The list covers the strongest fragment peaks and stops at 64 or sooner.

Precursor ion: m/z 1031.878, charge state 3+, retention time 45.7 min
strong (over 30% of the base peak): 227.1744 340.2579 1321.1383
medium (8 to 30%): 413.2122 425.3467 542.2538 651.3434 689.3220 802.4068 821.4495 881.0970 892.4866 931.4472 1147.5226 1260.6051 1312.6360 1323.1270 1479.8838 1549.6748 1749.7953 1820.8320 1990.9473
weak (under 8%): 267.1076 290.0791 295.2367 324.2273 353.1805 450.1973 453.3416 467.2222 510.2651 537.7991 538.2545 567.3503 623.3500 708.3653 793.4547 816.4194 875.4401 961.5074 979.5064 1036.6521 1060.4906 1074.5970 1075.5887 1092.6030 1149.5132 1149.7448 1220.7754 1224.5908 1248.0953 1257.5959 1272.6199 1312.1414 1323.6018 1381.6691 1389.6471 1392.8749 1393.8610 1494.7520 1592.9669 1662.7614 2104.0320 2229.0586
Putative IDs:
- LILIPPSANALGIASIC(cam)ELSEEIFEHEK (unlikely, 35%)
- LILIPPSANALGIASLC(cam)ELSEEIFEHEK (unlikely, 30%)
- IILIPPSANALGIASIC(cam)ELSEEIFEHEK (unlikely, 30%)
Mass alone cannot separate the I and L versions.
Measured neutral mass: 3092.612 Da
Peak assignments under the best match:
227.1744	b2
267.1076	internal EH
290.0791	internal C(cam)E
324.2273	internal LIP
340.2579	b3
353.1805	internal PPSA
413.2122	y3
425.3467	a4
453.3416	b4
467.2222	internal PPSAN
542.2538	y4
689.3220	y5
802.4068	y6
931.4472	y7
1060.4906	y8
1147.5226	y9
1260.6051	y10
1272.6199	y23(2+)
1312.1414	y24-H2O(2+)
1312.6360	y24-NH3(2+)
1321.1383	y24(2+)
1389.6471	y11
1549.6748	y12
1662.7614	y13
1749.7953	y14
1820.8320	y15
1990.9473	y17
2104.0320	y18

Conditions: Recorded for this sample: organism: Helicobacter pylori. The digestion used trypsin.